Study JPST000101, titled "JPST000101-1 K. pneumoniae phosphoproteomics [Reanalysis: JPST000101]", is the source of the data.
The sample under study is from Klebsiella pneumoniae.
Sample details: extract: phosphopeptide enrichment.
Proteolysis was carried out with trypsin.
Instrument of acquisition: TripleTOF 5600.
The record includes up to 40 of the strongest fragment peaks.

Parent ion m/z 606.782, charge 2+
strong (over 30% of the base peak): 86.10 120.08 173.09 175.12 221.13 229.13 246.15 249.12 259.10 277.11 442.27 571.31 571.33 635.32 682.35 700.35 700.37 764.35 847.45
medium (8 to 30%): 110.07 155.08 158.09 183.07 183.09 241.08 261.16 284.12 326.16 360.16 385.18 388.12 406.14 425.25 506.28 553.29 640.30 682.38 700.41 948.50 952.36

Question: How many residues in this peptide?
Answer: Residues: 10.

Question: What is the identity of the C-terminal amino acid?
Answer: R, arginine.

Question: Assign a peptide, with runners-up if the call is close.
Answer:
1) EATFEEM(+15.99)IAR [very high]

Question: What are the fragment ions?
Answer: immonium L/I at 86.10, immonium F at 120.08, y_1-NH3 at 158.09, a_2 at 173.09, y_1 at 175.12, b_2-H2O at 183.07, y_2-NH3 at 229.13, y_2 at 246.15, b_3-H2O at 284.12, y_4-CH4SO at 442.27, y_4 at 506.28, y_5 at 635.32, y_6 at 764.35